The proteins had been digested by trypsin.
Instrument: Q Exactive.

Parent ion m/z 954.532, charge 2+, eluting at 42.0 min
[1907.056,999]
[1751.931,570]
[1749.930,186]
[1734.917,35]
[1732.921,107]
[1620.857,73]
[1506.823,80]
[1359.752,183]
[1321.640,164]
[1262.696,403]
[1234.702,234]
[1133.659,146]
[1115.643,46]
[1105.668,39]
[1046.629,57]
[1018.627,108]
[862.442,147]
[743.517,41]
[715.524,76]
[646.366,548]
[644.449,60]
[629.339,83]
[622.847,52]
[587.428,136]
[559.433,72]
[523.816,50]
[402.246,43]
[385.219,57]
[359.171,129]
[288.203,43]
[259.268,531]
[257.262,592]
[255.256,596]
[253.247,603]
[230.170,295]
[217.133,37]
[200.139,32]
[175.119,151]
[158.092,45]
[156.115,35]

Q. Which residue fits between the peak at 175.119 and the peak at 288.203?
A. The gap amounts to 113.084; the matching residue is leucine or isoleucine (L/I) at residue mass 113.084.

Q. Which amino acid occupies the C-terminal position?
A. Arginine (R).

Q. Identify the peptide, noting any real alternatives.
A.
  [TMT6plex]-K[TMT6plex]GVSSESEPFNLR	firm

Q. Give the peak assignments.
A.
- y1+, 175.12
- y2+, 288.20
- y3+, 402.25
- y5+, 646.37
- y7+, 862.44
- y12+, 1321.64
- b1+, 587.43
- b2+, 644.45
- b3+, 743.52
- b6+, 1046.63
- b6++, 523.82
- b7+, 1133.66
- b8+, 1262.70
- b9+, 1359.75
- b10+, 1506.82
- b11+, 1620.86
- y1-NH3+, 158.09
- y3-NH3+, 385.22
- y5-NH3+, 629.34
- b7-H2O+, 1115.64
- b8-H2O++, 622.85
- a1+, 559.43
- a3+, 715.52
- a6+, 1018.63
- a7+, 1105.67
- a8+, 1234.70
- internal-PFN, 359.17
- cleaved tag, 230.17

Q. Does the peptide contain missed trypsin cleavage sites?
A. The enzyme failed to cut after K1, giving a count of 1.

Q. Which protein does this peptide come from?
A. Cupin type-1 domain-containing protein (KIW84_055578, A0A9D4WY90, Pisum sativum), residues 400 to 412; the same sequence is also encoded elsewhere (other genes: 1).

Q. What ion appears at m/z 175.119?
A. m/z 175.119, ion y1+, the last residue (R), charge 1+.

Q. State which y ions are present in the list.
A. y1, y2, y3, y5, y7 and y12.